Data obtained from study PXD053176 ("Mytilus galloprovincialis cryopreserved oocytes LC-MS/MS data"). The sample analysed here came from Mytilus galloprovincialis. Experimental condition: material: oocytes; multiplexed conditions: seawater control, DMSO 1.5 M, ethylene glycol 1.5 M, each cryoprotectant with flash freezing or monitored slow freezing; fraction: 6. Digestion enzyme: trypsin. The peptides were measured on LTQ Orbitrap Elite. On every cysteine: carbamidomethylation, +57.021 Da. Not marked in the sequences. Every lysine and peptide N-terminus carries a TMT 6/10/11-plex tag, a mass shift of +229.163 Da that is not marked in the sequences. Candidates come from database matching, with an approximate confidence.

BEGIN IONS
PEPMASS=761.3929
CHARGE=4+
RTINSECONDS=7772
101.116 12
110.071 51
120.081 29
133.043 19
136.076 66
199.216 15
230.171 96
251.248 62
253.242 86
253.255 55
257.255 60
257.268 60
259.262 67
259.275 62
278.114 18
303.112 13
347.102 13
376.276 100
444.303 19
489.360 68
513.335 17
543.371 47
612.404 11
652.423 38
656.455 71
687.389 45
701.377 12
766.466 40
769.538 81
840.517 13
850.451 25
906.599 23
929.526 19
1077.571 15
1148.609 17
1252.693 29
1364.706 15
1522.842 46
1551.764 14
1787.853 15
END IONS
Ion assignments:
| m/z | ion |
|---|---|
| 110.071 | imm. H |
| 133.043 | imm. C(cam) |
| 136.076 | imm. Y |
| 230.171 | tag ion |
| 278.114 | int(NY) |
| 347.102 | int(CGE) |
| 376.276 | y1 |
| 444.303 | b2 |
| 489.360 | y2 |
| 543.371 | b3 |
| 652.423 | y3 |
| 656.455 | b4 |
| 766.466 | y4 |
| 769.538 | b5 |
| 906.599 | b6 |
| 929.526 | y5 |
| 1252.693 | b9 |
Ranking:
1. TIVLLHCGECSASENVNYNYLK (0.99)
PTMs: only the fixed ones
Monoisotopic mass: 3041.5356 Da
Bond coverage: 11 of 21
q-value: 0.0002
Taxon: Mytilus galloprovincialis
Precursor neutral mass: 3041.542 Da
Order taken from the database: T1-I2, C7-E9, C10-N17